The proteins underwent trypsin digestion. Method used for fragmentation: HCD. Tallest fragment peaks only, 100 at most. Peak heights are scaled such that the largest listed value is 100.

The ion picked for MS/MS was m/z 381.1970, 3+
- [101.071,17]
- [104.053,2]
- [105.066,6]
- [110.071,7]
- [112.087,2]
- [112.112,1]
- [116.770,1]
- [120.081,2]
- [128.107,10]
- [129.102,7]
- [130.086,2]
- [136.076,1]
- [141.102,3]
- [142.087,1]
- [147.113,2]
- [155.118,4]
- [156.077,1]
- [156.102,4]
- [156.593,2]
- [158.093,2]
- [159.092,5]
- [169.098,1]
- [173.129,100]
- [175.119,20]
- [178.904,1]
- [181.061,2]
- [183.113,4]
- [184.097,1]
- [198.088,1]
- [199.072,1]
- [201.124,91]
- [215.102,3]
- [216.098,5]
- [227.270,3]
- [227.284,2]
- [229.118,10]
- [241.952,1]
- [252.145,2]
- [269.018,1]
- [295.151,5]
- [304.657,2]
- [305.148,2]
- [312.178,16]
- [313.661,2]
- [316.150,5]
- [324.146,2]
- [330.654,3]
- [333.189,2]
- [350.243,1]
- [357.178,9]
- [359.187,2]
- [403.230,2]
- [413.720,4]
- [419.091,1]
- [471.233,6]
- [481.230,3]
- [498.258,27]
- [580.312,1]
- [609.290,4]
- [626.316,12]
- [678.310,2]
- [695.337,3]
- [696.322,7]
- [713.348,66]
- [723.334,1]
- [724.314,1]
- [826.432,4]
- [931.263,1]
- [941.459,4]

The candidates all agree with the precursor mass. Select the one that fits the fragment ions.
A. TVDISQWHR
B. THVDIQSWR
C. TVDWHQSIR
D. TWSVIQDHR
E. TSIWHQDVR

A, namely TVDISQWHR. Count of matched b and y ions: 14 for A, 1 for B, 7 for C, 3 for D and 1 for E.

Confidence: secure
Peak labels: 101.071 (imm(Q)), 110.071 (imm(H)), 112.087 (imm(R-NH3)), 156.593 (y(2)(2+)), 158.093 (y(1)-NH3), 159.092 (imm(W)), 173.129 (a(2)), 175.119 (y(1)), 183.113 (b(2)-H2O), 198.088 (int(SQ-H2O)), 201.124 (b(2)), 215.102 (int(VD)), 216.098 (int(SQ)), 229.118 (int(DI)), 295.151 (y(2)-NH3), 305.148 (y(4)-NH3(2+)), 312.178 (y(2)), 313.661 (y(4)(2+)), 316.150 (b(3)), 324.146 (int(WH)), 357.178 (y(5)(2+)), 413.720 (y(6)(2+)), 471.233 (y(7)(2+)), 481.230 (y(3)-NH3), 498.258 (y(3)), 609.290 (y(4)-NH3), 626.316 (y(4)), 695.337 (y(5)-H2O), 696.322 (y(5)-NH3), 713.348 (y(5)), 826.432 (y(6)), 941.459 (y(7))